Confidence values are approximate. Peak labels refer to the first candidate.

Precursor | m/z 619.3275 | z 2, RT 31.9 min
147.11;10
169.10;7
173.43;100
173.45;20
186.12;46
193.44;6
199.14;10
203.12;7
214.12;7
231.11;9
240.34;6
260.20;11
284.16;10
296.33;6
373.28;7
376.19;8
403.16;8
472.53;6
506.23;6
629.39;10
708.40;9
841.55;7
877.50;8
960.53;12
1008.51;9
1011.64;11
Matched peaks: a2 186.12; y2 260.20; y1 147.11; y7 877.50; internal-EFV 376.19; y3 373.28; b2 214.12
Putative IDs:
#1 NVM[+15.9949]EFVEIIK (high)
Precursor error: -1.6 ppm | Share of listed intensity explained: 27% | Bonds covered: 5 of 9 | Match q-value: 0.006 | Protein match: Ribosomal protein L11 methyltransferase (prmA, Q182D8) | Protein's organism: Clostridioides difficile | Observed mass: 1236.640 Da

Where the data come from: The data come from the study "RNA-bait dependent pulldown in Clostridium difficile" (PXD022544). Sample origin: Clostridioides difficile 630. Sample conditions: strain: 630; material: cell lysate; extract: RNA-bait pull-down eluate (streptavidin beads). Protease for the digest: trypsin. For these measurements the instrument was Orbitrap Fusion and fragmentation was done by HCD.